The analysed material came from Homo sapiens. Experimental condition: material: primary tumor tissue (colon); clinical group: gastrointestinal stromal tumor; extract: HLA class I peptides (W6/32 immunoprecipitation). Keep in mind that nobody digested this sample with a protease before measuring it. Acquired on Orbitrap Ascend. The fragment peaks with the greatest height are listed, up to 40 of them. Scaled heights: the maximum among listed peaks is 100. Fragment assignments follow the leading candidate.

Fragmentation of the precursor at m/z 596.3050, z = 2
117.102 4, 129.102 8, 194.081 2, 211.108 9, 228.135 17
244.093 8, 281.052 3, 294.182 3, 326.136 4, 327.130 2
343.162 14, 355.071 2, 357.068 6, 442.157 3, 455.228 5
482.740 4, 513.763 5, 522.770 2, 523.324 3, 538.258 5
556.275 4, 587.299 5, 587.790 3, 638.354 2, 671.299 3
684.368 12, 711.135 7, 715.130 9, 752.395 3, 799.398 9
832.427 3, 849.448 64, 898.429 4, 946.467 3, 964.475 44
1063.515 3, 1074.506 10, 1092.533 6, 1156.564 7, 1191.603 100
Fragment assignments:
294.182 y2
523.324 y4
638.354 y5
752.395 y6
849.448 y7
964.475 y8
482.740 y8++
1092.533 y9
228.135 b2
343.162 b3
898.429 b8
513.763 b9++
832.427 y7-NH3
946.467 y8-H2O
538.258 y9-NH3++
211.108 b2-NH3
326.136 b3-NH3
587.299 prec-H2O++
587.790 prec-NH3++
1191.603 prec
244.093 int. QD
327.130 int. DPN
442.157 int. DPND
455.228 int. PNDK
556.275 int. PNDKT
684.368 int. PNDKTK
Top candidate: VQDPNDKTKF (high)
Chemical formula: C52H82N14O18
Precursor error: +1.9 ppm
Backbone bonds with an ion: 8 of 9
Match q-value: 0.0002
From protein: Complement C1s subcomponent (C1S, P09871)
Position in protein: 638-647
Protein's organism: Homo sapiens
Order not shown by the fragments: K7-T8